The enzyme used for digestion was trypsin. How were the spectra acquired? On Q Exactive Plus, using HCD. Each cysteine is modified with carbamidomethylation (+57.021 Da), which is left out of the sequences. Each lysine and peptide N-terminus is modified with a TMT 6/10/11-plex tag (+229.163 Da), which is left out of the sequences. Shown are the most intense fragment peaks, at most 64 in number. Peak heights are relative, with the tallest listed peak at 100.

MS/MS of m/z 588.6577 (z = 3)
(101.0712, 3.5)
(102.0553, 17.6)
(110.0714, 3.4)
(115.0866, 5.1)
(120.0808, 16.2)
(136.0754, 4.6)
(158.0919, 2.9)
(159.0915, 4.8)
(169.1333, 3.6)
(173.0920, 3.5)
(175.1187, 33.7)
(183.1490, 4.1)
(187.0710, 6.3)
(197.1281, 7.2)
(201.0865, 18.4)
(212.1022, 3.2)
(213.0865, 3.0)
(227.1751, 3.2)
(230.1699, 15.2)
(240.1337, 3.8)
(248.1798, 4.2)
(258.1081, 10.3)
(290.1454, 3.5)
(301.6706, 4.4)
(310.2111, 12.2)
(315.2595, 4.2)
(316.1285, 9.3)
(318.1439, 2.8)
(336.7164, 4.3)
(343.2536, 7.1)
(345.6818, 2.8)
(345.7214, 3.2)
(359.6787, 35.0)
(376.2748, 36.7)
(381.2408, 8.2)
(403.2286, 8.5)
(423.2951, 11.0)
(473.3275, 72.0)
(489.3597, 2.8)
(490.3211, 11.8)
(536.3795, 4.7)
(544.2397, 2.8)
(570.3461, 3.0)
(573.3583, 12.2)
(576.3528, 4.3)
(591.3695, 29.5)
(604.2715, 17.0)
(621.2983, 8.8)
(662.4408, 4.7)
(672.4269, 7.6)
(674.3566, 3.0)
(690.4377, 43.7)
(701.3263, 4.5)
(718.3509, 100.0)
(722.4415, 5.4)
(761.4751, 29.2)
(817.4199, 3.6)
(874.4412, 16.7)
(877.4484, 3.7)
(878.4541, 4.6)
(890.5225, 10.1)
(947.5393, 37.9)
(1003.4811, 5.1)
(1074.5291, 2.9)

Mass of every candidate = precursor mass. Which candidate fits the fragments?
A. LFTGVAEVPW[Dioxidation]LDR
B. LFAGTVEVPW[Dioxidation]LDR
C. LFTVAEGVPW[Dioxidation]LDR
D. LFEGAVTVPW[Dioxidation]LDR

Answer: C
Number of matched b and y ions: 11 for A, 10 for B, 17 for C and 10 for D.

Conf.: 0.90
Explained peaks:
718.3509 → y5
690.4377 → b4
947.5393 → b7
359.6787 → y5^2+
175.1187 → y1
591.3695 → b3
761.4751 → b5
201.0865 → int AE
102.0553 → E immonium
604.2715 → y4-NH3
874.4412 → y7
120.0808 → F immonium
230.1699 → tag ion
573.3583 → b3-H2O
490.3211 → b2
258.1081 → int AEG
890.5225 → b6
316.1285 → int PW[Dioxidation]
621.2983 → y4
403.2286 → y3
672.4269 → b4-H2O
197.1281 → int VP
343.2536 → b1
187.0710 → int EG
1003.4811 → y8
159.0915 → W immonium
662.4408 → a4
701.3263 → y5-NH3
315.2595 → a1
817.4199 → y6
169.1333 → int VP-CO
290.1454 → y2
173.0920 → int AE-CO
158.0919 → y1-NH3
1074.5291 → y9
544.2397 → int PW[Dioxidation]LD